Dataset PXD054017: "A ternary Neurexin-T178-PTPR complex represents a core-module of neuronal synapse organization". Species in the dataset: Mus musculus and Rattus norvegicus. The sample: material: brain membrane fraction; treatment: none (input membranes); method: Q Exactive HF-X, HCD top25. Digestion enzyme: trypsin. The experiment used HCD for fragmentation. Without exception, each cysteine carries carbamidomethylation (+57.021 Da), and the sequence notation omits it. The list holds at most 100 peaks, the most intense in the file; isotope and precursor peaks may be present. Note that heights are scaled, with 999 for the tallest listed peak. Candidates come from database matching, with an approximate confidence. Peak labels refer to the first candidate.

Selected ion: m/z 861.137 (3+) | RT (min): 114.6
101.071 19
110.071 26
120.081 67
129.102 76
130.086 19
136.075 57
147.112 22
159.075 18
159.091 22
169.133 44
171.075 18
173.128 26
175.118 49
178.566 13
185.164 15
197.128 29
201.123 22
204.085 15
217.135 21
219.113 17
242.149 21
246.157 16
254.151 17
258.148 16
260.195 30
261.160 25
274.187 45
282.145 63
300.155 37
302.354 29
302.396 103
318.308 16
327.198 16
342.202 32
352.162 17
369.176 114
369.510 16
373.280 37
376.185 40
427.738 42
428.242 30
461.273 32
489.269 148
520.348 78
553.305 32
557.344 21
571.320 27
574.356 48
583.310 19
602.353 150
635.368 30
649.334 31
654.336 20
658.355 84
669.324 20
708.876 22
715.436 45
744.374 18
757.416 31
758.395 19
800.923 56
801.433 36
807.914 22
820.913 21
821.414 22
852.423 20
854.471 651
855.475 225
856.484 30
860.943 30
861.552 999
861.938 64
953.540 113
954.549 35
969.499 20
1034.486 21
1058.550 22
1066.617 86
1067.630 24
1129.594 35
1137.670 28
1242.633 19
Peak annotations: y1 = 175.118, y2 = 274.187, y5 = 571.320, y6 = 658.355, y7 = 757.416, y9 = 953.540, y10 = 1066.617, y11 = 1137.670, b3 = 300.155, b8 = 854.471, b8 2+ = 427.738, b9 = 969.499, b12 2+ = 649.334, b14 2+ = 758.395, y5-H2O = 553.305, b3-H2O = 282.145, b4-H2O = 369.176, internal-GT = 159.075, internal-VP-CO = 169.133, internal-VP = 197.128, internal-AF = 219.113, internal-KE = 258.148, internal-PLKED = 583.310, immonium F = 120.081, b8 2+ isotope = 428.242, b8 isotope = 855.475, b8 2nd isotope = 856.484, y9 isotope = 954.549, y10 isotope = 1067.630
Peptide: [Formyl]-IGTSPLKEDKEAFAIVPVSPAEVR
Probability: 80%
Not ruled out: none found
Precursor neutral mass: 2580.389 Da